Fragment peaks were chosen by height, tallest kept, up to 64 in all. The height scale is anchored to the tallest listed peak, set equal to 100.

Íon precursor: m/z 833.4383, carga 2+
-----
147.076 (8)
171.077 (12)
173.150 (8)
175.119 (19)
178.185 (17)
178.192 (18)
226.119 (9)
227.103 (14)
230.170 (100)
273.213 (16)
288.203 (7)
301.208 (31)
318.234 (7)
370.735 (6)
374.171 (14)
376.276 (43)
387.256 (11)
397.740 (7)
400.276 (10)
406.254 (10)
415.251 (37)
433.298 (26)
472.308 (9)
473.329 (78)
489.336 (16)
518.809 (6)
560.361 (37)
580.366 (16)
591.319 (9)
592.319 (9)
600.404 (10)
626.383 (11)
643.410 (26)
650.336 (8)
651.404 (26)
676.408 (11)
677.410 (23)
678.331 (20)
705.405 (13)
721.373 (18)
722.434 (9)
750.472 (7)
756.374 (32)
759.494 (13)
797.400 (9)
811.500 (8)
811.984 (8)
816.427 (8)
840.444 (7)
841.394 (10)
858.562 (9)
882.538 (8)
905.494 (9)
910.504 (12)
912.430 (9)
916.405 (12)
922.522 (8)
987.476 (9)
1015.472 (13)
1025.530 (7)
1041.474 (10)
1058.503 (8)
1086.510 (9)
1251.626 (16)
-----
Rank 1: [+229.1629]-ANPEDC[+57.0215]VAFGK[+229.1629]
Reliability: 0.99
Alternatives: -
Modifications: a TMT 6/10/11-plex tag on the N-terminus, carbamidomethylation on C6 and a TMT 6/10/11-plex tag on K11; Calculated monoisotopic mass: 1664.8598 Da; Error: +1.4 ppm; Explained intensity: 41%; Cleavages seen: 9 of 10; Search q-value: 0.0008; Source protein: Microsomal glutathione S-transferase 1 (MGST1, P10620); Position in protein: 45-55; Protein's organism: Homo sapiens; Observed mass: 1664.862 Da; Cleavage: one end was not made by the enzyme; Order not fixed by the main ion series: P3-E4
Fragment ions: 230.170 cleaved tag, 273.213 a1, 301.208 b1, 376.276 y1, 387.256 a2, 415.251 b2, 433.298 y2, 580.366 y3, 651.404 y4, 750.472 y5, 756.374 b5, 910.504 y6, 916.405 b6, 987.476 a7, 1015.472 b7, 1025.530 y7, 1086.510 b8, 1251.626 y9

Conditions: Species sampled: Homo sapiens. Proteins were proteolysed with trypsin. Peptides were fragmented with HCD and the spectra were recorded on Q Exactive.